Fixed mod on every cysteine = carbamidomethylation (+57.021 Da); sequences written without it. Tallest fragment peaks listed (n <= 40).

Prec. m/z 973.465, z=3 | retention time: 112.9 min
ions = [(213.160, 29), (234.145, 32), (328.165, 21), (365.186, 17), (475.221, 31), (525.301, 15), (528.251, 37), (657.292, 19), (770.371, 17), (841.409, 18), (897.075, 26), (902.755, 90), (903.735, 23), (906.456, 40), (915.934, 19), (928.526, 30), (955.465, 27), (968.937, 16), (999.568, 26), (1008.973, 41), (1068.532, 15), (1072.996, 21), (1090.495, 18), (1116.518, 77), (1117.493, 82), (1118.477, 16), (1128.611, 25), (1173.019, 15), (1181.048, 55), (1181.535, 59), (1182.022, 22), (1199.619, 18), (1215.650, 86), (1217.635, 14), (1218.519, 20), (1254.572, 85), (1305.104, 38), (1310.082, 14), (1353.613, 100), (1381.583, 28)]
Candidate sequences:
1) VLPTFESQGESDREQFINALEYMSK (99%)
Modifications: none | Bonds covered: 16 of 24 | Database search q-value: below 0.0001 | Precursor neutral mass: 2917.373 Da | Order taken from the database: V1-L2, G9-E10, S11-F16, S24-K25
Peak assignments: 213.160 is b2; 234.145 is y2; 365.186 is y3; 475.221 is internal-PTFE; 528.251 is y4; 657.292 is y5; 770.371 is y6; 841.409 is y7; 902.755 is y23³⁺; 915.934 is y15²⁺; 955.465 is y8; 1008.973 is y17²⁺; 1068.532 is y9; 1072.996 is y18²⁺; 1116.518 is y19²⁺; 1181.048 is y20²⁺; 1254.572 is y21²⁺; 1305.104 is y22²⁺; 1353.613 is y23²⁺

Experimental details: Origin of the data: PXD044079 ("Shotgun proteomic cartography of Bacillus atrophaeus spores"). The sample derives from Bacillus atrophaeus ATCC 9372. Sample conditions: strain: ATCC 9372; material: spores; extract: SDS-PAGE single band, trypsin digest. The protein sample was treated with trypsin for digestion. Instrument used: Q Exactive HF.